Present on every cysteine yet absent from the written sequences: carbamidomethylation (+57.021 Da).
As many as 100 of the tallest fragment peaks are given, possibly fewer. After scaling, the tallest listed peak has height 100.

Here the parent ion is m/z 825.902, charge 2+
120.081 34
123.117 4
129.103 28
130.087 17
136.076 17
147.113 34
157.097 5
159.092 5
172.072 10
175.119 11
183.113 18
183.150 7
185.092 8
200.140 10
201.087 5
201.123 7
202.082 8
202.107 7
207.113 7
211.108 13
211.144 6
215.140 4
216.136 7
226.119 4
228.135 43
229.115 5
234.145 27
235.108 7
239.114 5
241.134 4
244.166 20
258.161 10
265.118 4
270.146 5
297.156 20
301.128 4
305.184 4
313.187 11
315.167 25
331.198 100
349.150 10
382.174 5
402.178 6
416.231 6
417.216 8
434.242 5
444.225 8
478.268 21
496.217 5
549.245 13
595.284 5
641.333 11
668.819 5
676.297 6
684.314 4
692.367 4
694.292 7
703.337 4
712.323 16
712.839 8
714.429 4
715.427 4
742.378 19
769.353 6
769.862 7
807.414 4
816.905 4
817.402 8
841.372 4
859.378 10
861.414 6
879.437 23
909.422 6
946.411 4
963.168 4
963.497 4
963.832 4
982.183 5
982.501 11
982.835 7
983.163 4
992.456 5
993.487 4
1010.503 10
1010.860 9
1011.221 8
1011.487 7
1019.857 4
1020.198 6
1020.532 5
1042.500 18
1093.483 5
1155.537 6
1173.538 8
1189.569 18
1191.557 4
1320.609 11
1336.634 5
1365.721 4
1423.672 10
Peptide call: LNSFFYHTYFPSK (very strong)
Modifications: none
Chemical formula: C82H107N17O20
Matched intensity: 65%
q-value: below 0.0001
Source protein: Coenzyme Q-binding protein COQ10 START domain-containing protein (Esi_0078_0002, D8LT21)
Location: 158-170
Protein's organism: Ectocarpus siliculosus
Observed mass: 1649.789 Da
Residues the ladder does not order: none
Fragment ions:
- y1, 147.113
- y2, 234.145
- y3, 331.198
- y4, 478.268
- y5, 641.333
- y6, 742.378
- y7, 879.437
- y8, 1042.500
- y9, 1189.569
- y9^2, 595.284
- y10, 1336.634
- y10^2, 668.819
- y11, 1423.672
- y12^2, 769.353
- b2, 228.135
- b3, 315.167
- b7, 909.422
- b9, 1173.538
- b10, 1320.609
- y1-H2O, 129.103
- y1-NH3, 130.087
- y2-H2O, 216.136
- y3-H2O, 313.187
- y11-H2O^2, 703.337
- b2-NH3, 211.108
- b3-H2O, 297.156
- b4-H2O, 444.225
- b8-H2O, 992.456
- b9-H2O, 1155.537
- a2, 200.140
- int PS-CO, 157.097
- int PS, 185.092
- int NS, 202.082
- int SF-CO, 207.113
- int SF, 235.108
- int HT, 239.114
- int TY, 265.118
- int YH, 301.128
- int NSF, 349.150
- int SFF, 382.174
- int YHT, 402.178
- int NSFF, 496.217
- int FYHT, 549.245
- imm F, 120.081
- imm Y, 136.076

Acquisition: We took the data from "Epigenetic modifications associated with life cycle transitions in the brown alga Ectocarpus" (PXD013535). Source species: Ectocarpus siliculosus. Sample details: strain: Ec32; material: histones from isolated nuclei; extract: acid-extracted histones, SDS-PAGE gel band, protease digest. Digestion was done with trypsin. How were the spectra acquired? On Q Exactive HF-X, using HCD.